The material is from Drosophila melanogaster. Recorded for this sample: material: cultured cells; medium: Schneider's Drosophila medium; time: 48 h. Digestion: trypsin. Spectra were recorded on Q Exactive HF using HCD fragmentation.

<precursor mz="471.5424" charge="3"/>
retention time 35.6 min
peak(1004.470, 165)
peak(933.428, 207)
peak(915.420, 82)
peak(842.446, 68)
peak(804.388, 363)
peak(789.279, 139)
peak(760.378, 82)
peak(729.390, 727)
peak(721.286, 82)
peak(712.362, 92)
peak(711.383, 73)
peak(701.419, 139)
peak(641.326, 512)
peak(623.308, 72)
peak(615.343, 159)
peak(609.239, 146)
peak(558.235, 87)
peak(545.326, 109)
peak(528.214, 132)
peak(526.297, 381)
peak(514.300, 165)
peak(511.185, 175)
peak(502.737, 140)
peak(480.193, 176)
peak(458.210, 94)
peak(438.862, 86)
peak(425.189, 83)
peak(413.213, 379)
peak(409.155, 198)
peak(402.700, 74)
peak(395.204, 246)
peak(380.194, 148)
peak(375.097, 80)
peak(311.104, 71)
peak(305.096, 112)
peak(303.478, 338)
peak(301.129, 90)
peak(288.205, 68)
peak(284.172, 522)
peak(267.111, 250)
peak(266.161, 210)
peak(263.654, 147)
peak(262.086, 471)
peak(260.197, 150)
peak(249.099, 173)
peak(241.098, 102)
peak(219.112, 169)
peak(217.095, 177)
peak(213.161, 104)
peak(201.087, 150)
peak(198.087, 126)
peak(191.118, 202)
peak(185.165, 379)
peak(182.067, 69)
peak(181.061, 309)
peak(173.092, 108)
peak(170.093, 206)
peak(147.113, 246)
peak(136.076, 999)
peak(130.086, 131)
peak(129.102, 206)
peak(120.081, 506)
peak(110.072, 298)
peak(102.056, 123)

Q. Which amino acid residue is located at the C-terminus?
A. That is lysine (K).

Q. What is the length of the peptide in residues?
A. 11 residues.

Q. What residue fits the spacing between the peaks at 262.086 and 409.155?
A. Difference 147.069, in line with phenylalanine (F) (residue mass 147.068).

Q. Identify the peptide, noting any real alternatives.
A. NM[Oxidation]FAEYDIEHK
Certainty: firm

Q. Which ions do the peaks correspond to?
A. 102.06 imm(E), 110.07 imm(H), 120.08 imm(F), 129.10 y1-18, 130.09 y1-17, 136.08 imm(Y), 147.11 y1, 173.09 int(AE-28), 191.12 int(FA-28), 198.09 b2-64, 201.09 int(AE), 219.11 int(FA), 249.10 int(EH-18), 262.09 b2, 263.65 y4^2, 266.16 y2-18, 267.11 int(EH), 284.17 y2, 380.19 int(IEH), 395.20 y3-18, 402.70 y6^2, 409.16 b3, 413.21 y3, 458.21 y7-18^2, 480.19 b4, 502.74 y8^2, 526.30 y4, 609.24 b5, 623.31 y5-18, 641.33 y5, 804.39 y6, 915.42 y7-18, 933.43 y7, 1004.47 y8

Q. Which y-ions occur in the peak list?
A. y1, y2, y3, y4, y5, y6, y7 and y8.

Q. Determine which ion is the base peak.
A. The identity of the m/z 136.076 peak is imm(Y): the immonium ion of tyrosine.

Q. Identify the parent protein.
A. Phosphomannomutase (Pmm2, Q9VTZ6), residues 148 to 158.